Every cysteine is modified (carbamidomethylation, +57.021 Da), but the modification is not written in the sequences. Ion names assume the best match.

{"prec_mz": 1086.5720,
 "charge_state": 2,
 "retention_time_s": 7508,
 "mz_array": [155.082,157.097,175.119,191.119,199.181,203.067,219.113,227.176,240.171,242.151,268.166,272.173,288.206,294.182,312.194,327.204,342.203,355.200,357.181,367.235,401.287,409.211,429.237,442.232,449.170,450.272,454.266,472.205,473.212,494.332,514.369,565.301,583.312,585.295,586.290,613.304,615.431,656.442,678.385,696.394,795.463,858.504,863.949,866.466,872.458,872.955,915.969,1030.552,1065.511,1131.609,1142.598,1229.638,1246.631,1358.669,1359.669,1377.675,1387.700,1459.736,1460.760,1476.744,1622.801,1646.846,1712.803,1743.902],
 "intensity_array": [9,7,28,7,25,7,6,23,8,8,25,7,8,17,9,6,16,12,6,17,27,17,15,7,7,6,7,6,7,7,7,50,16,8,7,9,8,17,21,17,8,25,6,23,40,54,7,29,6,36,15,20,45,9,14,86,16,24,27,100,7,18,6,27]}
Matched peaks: 155.082 = internal PG, 175.119 = y1+, 199.181 = a2+, 203.067 = internal DS, 227.176 = b2+, 268.166 = internal PGI, 288.206 = y2+, 342.203 = b3+, 355.200 = internal SPGI, 367.235 = internal PGIV, 401.287 = y3+, 429.237 = b4+, 514.369 = y4+, 565.301 = b6-H2O+, 583.312 = b6+, 613.304 = internal PGIVMD, 656.442 = y6+, 678.385 = b7-H2O+, 696.394 = b7+, 795.463 = b8+, 858.504 = y8+, 863.949 = y17-NH3++, 872.458 = y17++, 872.955 = y17++ isotope, 915.969 = y18++, 1030.552 = y10+, 1131.609 = y11+, 1142.598 = b11+, 1246.631 = y12+, 1359.669 = y13-H2O+, 1377.675 = y13+, 1459.736 = y14-NH3+, 1476.744 = y14+, 1646.846 = y16+, 1743.902 = y17+
Likeliest peptide: LLDSPGIVMDTGDSDAAIILR
Conf.: 0.99
Alternative assignments: none in contention
Molecular formula: C93H158N24O33S
Precursor error: +6.9 ppm
Share of listed intensity explained: 76%
Observed mass: 2171.129 Da
Residues whose order the peaks leave open: G12-D13, S14-D15
Probable co-eluting peptide: FADDTYTESYISTIGVDFK, charge 2, m/z 1086.51; its peaks: 219.113 = b2+, 294.182 = y2+, 409.211 = y3+, 449.170 = b4+, 866.466 = y8+, 1229.638 = y11+, 1622.801 = y14+

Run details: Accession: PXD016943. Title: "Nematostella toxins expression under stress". This sample is of Nematostella vectensis origin. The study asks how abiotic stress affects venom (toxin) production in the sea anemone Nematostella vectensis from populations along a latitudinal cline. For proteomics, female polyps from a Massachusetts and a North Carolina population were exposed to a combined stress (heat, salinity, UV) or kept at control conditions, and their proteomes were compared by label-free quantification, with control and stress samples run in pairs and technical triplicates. Conditions of this sample: material: whole polyps (3 females pooled); strain: North Carolina population; treatment: control (20 °C, normal conditions). The digesting enzyme was trypsin. Recorded with HCD fragmentation (instrument: Q Exactive).